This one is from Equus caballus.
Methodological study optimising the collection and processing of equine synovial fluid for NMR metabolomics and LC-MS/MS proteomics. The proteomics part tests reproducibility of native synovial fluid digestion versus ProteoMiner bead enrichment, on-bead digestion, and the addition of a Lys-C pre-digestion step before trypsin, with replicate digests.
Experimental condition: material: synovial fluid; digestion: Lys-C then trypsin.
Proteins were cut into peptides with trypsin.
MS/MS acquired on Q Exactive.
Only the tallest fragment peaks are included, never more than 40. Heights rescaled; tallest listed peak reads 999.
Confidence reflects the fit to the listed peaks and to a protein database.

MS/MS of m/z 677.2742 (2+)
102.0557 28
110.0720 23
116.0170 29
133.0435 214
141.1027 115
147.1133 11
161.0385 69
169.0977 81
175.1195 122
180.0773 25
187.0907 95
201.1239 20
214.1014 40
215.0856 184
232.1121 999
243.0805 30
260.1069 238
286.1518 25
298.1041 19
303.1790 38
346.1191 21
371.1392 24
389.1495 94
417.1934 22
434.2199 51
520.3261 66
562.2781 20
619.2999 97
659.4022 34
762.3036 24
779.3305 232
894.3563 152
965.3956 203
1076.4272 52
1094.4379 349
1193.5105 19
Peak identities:
175.1195 y(1) +R
303.1790 y(2) +Q
434.2199 y(3) +M
562.2781 y(4) +Q
619.2999 y(5) +G
779.3305 y(6) +C(+57.02)
894.3563 y(7) +D
965.3956 y(8) +A
1094.4379 y(9) +E
1193.5105 y(10) +V
260.1069 b(2) +C(+57.02)V
389.1495 b(3) +E
286.1518 y(2)-NH3
417.1934 y(3)-NH3
762.3036 y(6)-NH3
1076.4272 y(9)-H2O
371.1392 b(3)-H2O
133.0435 a(1)
232.1121 a(2)
346.1191 int C(+57.02)GQ
102.0557 imm(E)
Plausible peptides:
  C(+57.02)VEADC(+57.02)GQMQR | firm
Modifications: carbamidomethylation on C1 and carbamidomethylation on C6
Monoisotopic mass: 1352.5271 Da
Intensity explained: 78%
Cleavages seen: 10 of 10
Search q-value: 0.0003
Organism: Equus caballus
Observed mass: 1352.534 Da
Order taken from the database: none